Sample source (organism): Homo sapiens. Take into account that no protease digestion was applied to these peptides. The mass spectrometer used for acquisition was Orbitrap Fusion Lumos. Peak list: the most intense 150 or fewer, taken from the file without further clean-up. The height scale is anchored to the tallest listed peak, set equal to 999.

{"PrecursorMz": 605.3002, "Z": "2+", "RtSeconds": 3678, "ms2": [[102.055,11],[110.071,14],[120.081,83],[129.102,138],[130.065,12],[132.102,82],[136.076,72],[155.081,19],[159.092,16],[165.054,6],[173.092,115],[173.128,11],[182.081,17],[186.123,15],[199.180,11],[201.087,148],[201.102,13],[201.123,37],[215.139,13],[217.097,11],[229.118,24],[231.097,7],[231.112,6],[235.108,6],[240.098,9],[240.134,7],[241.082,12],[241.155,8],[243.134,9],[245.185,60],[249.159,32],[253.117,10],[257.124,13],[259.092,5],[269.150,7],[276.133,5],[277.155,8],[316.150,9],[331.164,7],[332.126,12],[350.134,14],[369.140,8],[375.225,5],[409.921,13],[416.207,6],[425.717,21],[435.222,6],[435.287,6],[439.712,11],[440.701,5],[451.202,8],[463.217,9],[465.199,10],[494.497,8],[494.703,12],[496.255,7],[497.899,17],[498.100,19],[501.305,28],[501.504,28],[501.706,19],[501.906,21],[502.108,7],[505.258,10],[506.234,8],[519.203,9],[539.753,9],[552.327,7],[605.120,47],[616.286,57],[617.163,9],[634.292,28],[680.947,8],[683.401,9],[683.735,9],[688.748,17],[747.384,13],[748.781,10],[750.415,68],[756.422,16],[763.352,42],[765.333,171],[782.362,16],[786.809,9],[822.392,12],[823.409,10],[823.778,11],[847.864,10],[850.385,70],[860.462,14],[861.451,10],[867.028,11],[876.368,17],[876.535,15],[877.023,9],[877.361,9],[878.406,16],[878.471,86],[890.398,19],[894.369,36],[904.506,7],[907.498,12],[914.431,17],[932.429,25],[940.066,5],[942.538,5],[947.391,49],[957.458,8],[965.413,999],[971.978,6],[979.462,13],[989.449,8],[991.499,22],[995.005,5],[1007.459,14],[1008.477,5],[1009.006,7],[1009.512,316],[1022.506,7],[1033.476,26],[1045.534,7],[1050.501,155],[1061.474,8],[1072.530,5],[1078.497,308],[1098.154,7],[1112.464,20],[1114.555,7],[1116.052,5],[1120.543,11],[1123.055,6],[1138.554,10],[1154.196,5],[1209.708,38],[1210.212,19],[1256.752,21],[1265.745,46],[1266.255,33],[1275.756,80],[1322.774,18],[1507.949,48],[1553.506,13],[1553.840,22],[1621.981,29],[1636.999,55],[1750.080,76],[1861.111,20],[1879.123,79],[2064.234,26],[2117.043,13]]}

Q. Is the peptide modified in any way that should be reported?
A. No.

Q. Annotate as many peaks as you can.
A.
m/z 132.102: y1
m/z 245.185: y2
m/z 750.415: y6
m/z 878.471: y7
m/z 1009.512: y8
m/z 505.258: y8^2
m/z 1138.554: y9
m/z 201.087: b2
m/z 332.126: b3
m/z 616.286: b5
m/z 763.352: b6
m/z 850.385: b7
m/z 965.413: b8
m/z 1078.497: b9
m/z 539.753: b9^2
m/z 860.462: y7-H2O
m/z 861.451: y7-NH3
m/z 991.499: y8-H2O
m/z 496.255: y8-H2O^2
m/z 1120.543: y9-H2O
m/z 1061.474: b9-NH3
m/z 173.092: a2
m/z 822.392: a7
m/z 1050.501: a9
m/z 201.123: internal-DL-CO
m/z 217.097: internal-FS-H2O
m/z 229.118: internal-DL
m/z 235.108: internal-FS
m/z 316.150: internal-SDL
m/z 350.134: internal-FSD
m/z 416.207: internal-MQR
m/z 463.217: internal-FSDL
m/z 506.234: internal-RFSD
m/z 102.055: imm. E
m/z 120.081: imm. F

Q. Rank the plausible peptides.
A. AEMQRFSDLL
Estimated confidence: 99%

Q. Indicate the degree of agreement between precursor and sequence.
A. m/z (calc) = 605.3003; error = -0.1 ppm.

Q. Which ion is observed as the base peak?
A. That peak, m/z 965.413, is b8: the first 8 residues (AEMQRFSD), charge 1+.

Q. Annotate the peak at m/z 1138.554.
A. That peak, m/z 1138.554, is y9: the last 9 residues (EMQRFSDLL), charge 1+.